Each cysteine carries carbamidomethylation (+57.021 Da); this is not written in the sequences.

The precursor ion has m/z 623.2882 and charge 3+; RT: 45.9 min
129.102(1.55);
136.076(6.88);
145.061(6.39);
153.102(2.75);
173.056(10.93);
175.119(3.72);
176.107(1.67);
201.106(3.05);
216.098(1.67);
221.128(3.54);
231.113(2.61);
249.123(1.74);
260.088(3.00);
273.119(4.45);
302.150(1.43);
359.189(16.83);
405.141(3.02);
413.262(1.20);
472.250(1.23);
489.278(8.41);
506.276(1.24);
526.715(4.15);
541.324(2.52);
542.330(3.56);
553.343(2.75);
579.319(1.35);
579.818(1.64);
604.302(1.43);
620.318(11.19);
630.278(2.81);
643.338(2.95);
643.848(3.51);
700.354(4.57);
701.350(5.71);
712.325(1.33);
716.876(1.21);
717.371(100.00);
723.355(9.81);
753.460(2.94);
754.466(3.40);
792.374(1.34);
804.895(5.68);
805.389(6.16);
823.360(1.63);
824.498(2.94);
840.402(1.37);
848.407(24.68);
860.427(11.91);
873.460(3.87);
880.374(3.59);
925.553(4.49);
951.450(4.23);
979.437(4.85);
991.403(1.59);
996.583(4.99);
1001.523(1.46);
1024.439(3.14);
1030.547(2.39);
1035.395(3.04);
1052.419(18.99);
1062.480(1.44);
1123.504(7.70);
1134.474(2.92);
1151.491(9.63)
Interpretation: (+43.01)-ESYCQRQGVPMNSLR (99%)
PTMs: carbamylation on the N-terminus | Monoisotopic mass: 1866.8465 Da | Precursor mass error: -2.0 ppm | Share of listed intensity explained: 68% | Cleavages seen: 12 of 14 | Stretches of unproven order: N12-L14
Annotated peaks: 136.08: immonium Y; 145.06: a1; 173.06: b1; 175.12: y1; 260.09: b2; 302.15: y5-NH3^2; 359.19: y6^2; 405.14: b3-H2O; 472.25: y4-NH3; 489.28: y4; 526.72: b8^2; 579.32: y10^2; 579.82: y10^2 M+1; 620.32: y5; 643.34: y11^2; 717.37: y6; 723.36: y12^2; 804.90: y13^2; 848.41: y14^2; 873.46: y8; 1001.52: y9; 1035.40: b8-NH3; 1052.42: b8; 1134.47: b9-NH3; 1151.49: b9

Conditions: The biological material was derived from Homo sapiens. Sample conditions: strain: U2OS; treatment: hydroxyurea; time: 2 h; extract: His10-SUMO-2 conjugate purification (denaturing). The digesting enzyme was trypsin. Tandem mass spectra were obtained by HCD.